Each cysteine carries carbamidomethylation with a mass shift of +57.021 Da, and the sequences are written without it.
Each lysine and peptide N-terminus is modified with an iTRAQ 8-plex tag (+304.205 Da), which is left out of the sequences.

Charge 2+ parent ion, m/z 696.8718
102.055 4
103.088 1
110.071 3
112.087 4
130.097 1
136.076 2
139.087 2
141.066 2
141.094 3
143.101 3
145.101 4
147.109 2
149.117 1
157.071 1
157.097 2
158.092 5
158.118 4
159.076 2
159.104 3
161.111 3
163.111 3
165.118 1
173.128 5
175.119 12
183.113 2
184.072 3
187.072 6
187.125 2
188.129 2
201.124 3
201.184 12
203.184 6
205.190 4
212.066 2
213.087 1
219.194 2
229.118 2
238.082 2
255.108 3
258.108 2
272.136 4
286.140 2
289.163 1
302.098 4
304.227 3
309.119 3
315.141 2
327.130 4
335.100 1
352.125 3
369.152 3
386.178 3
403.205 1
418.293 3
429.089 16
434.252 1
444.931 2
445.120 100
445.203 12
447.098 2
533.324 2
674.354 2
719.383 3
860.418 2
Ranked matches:
- LDGEASINNR (confidence 90%)
Modified residues: only the fixed ones | Precursor mass error: -1.5 ppm | Matched intensity: 15% | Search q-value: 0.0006 | Precursor neutral mass: 1391.729 Da | Order not shown by the fragments: G3-E4, A5-I7
Explained peaks:
102.055 4 imm(E)
103.088 1 none
110.071 3 none
112.087 4 imm(R-NH3)
130.097 1 none
136.076 2 none
139.087 2 none
141.066 2 none
141.094 3 none
143.101 3 none
145.101 4 none
147.109 2 none
149.117 1 none
157.071 1 none
157.097 2 none
158.092 5 y1-NH3
158.118 4 none
159.076 2 none
159.104 3 none
161.111 3 none
163.111 3 none
165.118 1 none
173.128 5 none
175.119 12 y1
183.113 2 none
184.072 3 none
187.072 6 none
187.125 2 none
188.129 2 none
201.124 3 none
201.184 12 none
203.184 6 none
205.190 4 none
212.066 2 none
213.087 1 none
219.194 2 none
229.118 2 none
238.082 2 none
255.108 3 none
258.108 2 none
272.136 4 y2-NH3
286.140 2 none
289.163 1 y2
302.098 4 none
304.227 3 none
309.119 3 none
315.141 2 none
327.130 4 none
335.100 1 none
352.125 3 none
369.152 3 none
386.178 3 y3-NH3
403.205 1 y3
418.293 3 b1
429.089 16 none
434.252 1 none
444.931 2 none
445.120 100 none
445.203 12 none
447.098 2 none
533.324 2 b2
674.354 2 y6
719.383 3 b4
860.418 2 y8

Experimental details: Organism of origin: Rattus rattus. The sample: material: INS-1E insulinoma cells; strain: INS-1E. The proteins had been digested by trypsin. MS instrument: LTQ Orbitrap Velos | fragmentation: HCD.